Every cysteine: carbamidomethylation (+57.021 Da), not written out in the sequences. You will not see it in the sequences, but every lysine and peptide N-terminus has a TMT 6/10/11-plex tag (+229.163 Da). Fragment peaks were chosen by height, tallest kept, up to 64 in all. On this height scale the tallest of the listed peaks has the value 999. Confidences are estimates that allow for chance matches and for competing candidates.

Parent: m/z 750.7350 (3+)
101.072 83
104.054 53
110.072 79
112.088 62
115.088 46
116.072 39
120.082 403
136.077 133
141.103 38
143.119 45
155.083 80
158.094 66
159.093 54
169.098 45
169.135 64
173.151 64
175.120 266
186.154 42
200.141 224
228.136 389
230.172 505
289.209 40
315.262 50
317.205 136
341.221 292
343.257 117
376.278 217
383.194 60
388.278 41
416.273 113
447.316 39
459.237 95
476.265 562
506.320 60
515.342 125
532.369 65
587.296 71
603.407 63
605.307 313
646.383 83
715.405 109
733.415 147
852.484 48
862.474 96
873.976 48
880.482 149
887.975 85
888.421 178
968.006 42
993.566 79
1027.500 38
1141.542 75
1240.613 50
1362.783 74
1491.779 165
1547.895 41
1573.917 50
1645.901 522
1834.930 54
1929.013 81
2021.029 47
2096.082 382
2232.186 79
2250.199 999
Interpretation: SVVMSFIVNRPADEPGFR
ID confidence: 99%
Mods: only the fixed ones | Formula: C98[13C]4H161N26[15N]O28S | Calculated mass: 2249.1830 Da | Error: +0.1 ppm | Intensity explained: 66% | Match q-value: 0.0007 | Neutral mass: 2249.183 Da | Specificity: one end was not made by the enzyme | Residues whose order the peaks leave open: V8-R10, P11-D13, P15-G16
Matched peaks: y1 = 175.120, y4 = 476.265, y5 = 605.307, y8 = 888.421, y16 = 1834.930, b1 = 317.205, b2 = 416.273, b3 = 515.342, b4 = 646.383, b5 = 733.415, b6 = 880.482, b7 = 993.566, b10 = 1362.783, b13 = 1645.901, b14++ = 887.975, b16 = 1929.013, y1-NH3 = 158.094, y4-NH3 = 459.237, y5-H2O = 587.296, y9-NH3 = 1027.500, y10-NH3 = 1141.542, y11-NH3 = 1240.613, b5-H2O = 715.405, b6-H2O = 862.474, a1 = 289.209, a2 = 388.278, a6 = 852.484, parent = 2250.199, PA-CO internal = 141.103, PG internal = 155.083, PA internal = 169.098, immonium M = 104.054, immonium R-NH3 = 112.088, immonium F = 120.082, tag ion = 230.172

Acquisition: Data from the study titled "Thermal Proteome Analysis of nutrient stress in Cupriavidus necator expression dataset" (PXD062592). This sample is of Cupriavidus necator H16 origin. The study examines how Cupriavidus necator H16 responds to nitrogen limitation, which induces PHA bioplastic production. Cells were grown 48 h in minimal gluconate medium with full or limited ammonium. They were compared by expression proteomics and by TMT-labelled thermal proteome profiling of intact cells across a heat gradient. Recorded for this sample: strain: H16; material: cells. Cleavage enzyme: trypsin. Acquired on Q Exactive. The peak lists were processed by MaxQuant, which moves fragments of known charge to their 1+ m/z.